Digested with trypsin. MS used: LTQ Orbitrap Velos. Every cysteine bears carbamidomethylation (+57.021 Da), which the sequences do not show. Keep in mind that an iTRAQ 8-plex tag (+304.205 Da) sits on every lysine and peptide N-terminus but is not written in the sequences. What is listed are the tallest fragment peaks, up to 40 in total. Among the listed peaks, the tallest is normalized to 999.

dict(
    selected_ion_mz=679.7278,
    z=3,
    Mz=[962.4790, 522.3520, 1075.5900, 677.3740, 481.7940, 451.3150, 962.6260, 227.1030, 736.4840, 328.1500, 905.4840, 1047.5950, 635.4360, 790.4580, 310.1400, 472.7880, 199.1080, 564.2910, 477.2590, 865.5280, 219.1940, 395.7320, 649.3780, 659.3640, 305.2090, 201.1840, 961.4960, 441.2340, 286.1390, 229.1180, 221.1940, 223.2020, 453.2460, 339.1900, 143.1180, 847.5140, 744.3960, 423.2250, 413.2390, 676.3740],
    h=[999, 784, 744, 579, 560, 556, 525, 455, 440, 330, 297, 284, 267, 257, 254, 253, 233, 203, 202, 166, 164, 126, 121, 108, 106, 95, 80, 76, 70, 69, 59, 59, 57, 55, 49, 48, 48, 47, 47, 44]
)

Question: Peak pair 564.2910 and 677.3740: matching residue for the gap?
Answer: The gap comes to 113.0830. The residue that fits is leucine or isoleucine (L/I), residue mass 113.0841.

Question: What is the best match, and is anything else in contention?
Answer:
1. GDSLIDGIPETLAK 99%

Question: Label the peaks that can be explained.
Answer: 199.1080 [internal PE-CO], 227.1030 [internal PE], 229.1180 [internal ID], 286.1390 [internal IDG], 305.2090 [intact tag], 310.1400 [internal PET-H2O], 328.1500 [internal PET], 441.2340 [internal IPET], 451.3150 [y1], 472.7880 [y6-H2O(2+)], 477.2590 [b2], 481.7940 [y6(2+)], 522.3520 [y2], 564.2910 [b3], 635.4360 [y3], 649.3780 [a4], 659.3640 [b4-H2O], 677.3740 [b4], 736.4840 [y4], 790.4580 [b5], 847.5140 [y5-H2O], 865.5280 [y5], 905.4840 [b6], 1047.5950 [a8], 1075.5900 [b8]

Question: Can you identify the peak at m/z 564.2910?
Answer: You are looking at b3 at m/z 564.2910, which corresponds to the first 3 residues (GDS), charge 1+.

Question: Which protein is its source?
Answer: 2-phosphoglycolate phosphatase (PGP, B7S3Q2), residues 42 to 55.

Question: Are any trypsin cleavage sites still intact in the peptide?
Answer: Missed cleavages: none.

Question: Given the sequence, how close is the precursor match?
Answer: Against the calculated m/z of 679.7278, the error is 0.0 ppm.